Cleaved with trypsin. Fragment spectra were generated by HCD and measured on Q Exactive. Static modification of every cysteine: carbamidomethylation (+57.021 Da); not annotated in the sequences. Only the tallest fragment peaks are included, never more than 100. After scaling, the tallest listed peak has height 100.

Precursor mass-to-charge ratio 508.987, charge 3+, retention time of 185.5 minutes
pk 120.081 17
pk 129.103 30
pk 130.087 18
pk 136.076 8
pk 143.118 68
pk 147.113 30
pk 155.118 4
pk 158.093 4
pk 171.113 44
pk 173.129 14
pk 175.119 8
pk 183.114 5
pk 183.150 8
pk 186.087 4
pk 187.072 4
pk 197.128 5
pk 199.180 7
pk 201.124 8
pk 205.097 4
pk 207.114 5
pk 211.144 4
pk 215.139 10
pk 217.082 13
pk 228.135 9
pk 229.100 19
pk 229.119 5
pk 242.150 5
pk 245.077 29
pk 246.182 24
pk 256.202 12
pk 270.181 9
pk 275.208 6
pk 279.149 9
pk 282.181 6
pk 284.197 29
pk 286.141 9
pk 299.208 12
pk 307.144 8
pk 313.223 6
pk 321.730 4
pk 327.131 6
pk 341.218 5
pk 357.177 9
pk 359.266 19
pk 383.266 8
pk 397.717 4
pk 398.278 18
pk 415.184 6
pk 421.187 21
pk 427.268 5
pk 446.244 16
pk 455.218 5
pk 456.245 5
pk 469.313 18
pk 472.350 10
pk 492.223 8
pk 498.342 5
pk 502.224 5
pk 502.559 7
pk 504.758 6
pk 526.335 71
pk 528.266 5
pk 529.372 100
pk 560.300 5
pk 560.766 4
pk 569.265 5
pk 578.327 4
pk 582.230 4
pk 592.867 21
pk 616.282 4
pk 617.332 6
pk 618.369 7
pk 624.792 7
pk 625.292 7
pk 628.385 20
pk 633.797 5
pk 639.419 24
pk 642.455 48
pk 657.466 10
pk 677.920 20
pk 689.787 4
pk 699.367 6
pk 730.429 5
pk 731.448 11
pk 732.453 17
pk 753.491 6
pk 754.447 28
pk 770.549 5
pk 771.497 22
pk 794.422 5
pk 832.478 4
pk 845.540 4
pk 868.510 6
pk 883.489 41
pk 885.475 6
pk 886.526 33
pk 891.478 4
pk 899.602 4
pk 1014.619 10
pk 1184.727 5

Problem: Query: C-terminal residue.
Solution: K, that is, lysine.

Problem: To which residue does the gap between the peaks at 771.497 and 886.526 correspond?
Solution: The observed gap, 115.029, agrees with the residue mass of aspartate (D), 115.027.

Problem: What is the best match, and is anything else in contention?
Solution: KAVVAGLDELGLLVK (confidence 90%)

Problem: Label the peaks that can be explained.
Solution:
147.11 y1
246.18 y2
359.27 y3
472.35 y4
529.37 y5
642.46 y6
321.73 y6++
771.50 y7
886.53 y8
299.21 b3
398.28 b4
469.31 b5
526.34 b6
639.42 b7
754.45 b8
883.49 b9
129.10 y1-H2O
130.09 y1-NH3
753.49 y7-H2O
868.51 y8-H2O
183.11 b2-NH3
282.18 b3-NH3
498.34 a6
143.12 int AV-CO
171.11 int AV
201.12 int LD-CO
217.08 int DE-CO
228.14 int VAG
229.12 int LD
242.15 int AGL
245.08 int DE
270.18 int AVV
284.20 int LGL
286.14 int GLD
341.22 int AVVA
357.18 int AGLD
383.27 int GLLV
415.18 int GLDE